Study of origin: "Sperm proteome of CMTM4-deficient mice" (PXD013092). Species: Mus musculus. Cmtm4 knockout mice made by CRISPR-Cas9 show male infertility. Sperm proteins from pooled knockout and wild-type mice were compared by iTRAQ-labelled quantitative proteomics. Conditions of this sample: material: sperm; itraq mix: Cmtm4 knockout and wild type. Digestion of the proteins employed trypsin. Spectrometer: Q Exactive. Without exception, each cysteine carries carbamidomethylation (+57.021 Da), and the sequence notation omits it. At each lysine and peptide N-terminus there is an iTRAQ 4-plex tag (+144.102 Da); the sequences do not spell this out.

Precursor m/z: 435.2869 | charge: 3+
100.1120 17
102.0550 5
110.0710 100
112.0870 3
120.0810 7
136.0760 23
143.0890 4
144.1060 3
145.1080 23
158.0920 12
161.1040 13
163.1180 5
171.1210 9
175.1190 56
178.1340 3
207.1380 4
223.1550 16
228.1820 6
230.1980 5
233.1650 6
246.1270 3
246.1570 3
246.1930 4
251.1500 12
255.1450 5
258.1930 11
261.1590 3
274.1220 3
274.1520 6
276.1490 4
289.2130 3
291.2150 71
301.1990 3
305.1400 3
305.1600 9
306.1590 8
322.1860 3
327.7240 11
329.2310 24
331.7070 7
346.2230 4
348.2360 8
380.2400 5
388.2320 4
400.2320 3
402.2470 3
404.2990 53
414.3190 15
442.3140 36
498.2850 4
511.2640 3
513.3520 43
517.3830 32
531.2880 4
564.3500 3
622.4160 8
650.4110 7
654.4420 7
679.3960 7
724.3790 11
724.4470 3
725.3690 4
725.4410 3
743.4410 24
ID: LAIAHHLIK
Chance of being right: 99%
Mods: only the fixed ones
Explained intensity: 59%
Cleavages seen: 8 of 8
Taxon: Mus musculus
Precursor neutral mass: 1302.839 Da
Fragment matches:
m/z 110.0710: Imm-H
m/z 291.2150: y1
m/z 404.2990: y2
m/z 513.3520: b4
m/z 442.3140: b3
m/z 517.3830: y3
m/z 329.2310: b2
m/z 145.1080: tag ion
m/z 223.1550: int(HL-CO)
m/z 414.3190: a3
m/z 251.1500: int(HL)
m/z 258.1930: b1
m/z 327.7240: y4²⁺
m/z 622.4160: a5
m/z 654.4420: y4
m/z 650.4110: b5
m/z 230.1980: a1
m/z 322.1860: int(IAH)